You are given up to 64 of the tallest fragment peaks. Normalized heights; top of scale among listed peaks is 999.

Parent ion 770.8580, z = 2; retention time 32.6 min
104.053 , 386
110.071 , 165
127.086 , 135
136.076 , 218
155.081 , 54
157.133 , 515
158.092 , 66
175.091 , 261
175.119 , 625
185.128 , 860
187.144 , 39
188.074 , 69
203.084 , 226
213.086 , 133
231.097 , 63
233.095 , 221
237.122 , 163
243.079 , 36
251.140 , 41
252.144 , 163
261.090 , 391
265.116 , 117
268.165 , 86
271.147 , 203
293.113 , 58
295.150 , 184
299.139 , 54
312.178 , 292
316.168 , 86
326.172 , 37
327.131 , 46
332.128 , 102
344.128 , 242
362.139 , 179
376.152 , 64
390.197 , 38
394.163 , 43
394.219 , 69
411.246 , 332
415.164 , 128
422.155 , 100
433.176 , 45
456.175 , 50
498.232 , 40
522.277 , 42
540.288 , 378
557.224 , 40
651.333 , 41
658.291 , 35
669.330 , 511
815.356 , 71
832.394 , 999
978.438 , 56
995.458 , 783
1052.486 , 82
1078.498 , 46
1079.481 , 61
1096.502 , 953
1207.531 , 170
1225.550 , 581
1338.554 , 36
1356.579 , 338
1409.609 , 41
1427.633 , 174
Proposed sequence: IAMETYYEEVHR [confident]
Modified residues: none | Theoretical neutral mass: 1539.7028 Da | Precursor error: -0.9 ppm | Explained intensity: 90% | Bond coverage: 11 of 11 | Order not shown by the fragments: none
Marked peaks:
| m/z | ion |
|---|---|
| 175.119 | y(1) |
| 312.178 | y(2) |
| 411.246 | y(3) |
| 540.288 | y(4) |
| 669.330 | y(5) |
| 832.394 | y(6) |
| 995.458 | y(7) |
| 498.232 | y(7)^2+ |
| 1096.502 | y(8) |
| 1225.550 | y(9) |
| 1356.579 | y(10) |
| 1427.633 | y(11) |
| 185.128 | b(2) |
| 316.168 | b(3) |
| 158.092 | y(1)-NH3 |
| 295.150 | y(2)-NH3 |
| 394.219 | y(3)-NH3 |
| 522.277 | y(4)-H2O |
| 978.438 | y(7)-NH3 |
| 1078.498 | y(8)-H2O |
| 1079.481 | y(8)-NH3 |
| 1207.531 | y(9)-H2O |
| 1409.609 | y(11)-H2O |
| 157.133 | a(2) |
| 175.091 | internal AM-CO |
| 203.084 | internal AM |
| 213.086 | internal ET-H2O |
| 231.097 | internal ET |
| 233.095 | internal ME-CO |
| 237.122 | internal TY-CO |
| 243.079 | internal ME-H2O |
| 261.090 | internal ME |
| 265.116 | internal TY |
| 293.113 | internal YE |
| 299.139 | internal YY-CO |
| 327.131 | internal YY |
| 332.128 | internal AME |
| 344.128 | internal MET-H2O |
| 362.139 | internal MET |
| 376.152 | internal ETY-H2O |
| 394.163 | internal ETY |
| 422.155 | internal YEE |
| 433.176 | internal AMET |
| 456.175 | internal YYE |
| 557.224 | internal ETYY |
| 104.053 | imm. M |
| 110.071 | imm. H |
| 136.076 | imm. Y |

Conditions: Sample details: run type: standard. The experiment used HCD for fragmentation. The peptides are synthetic standards.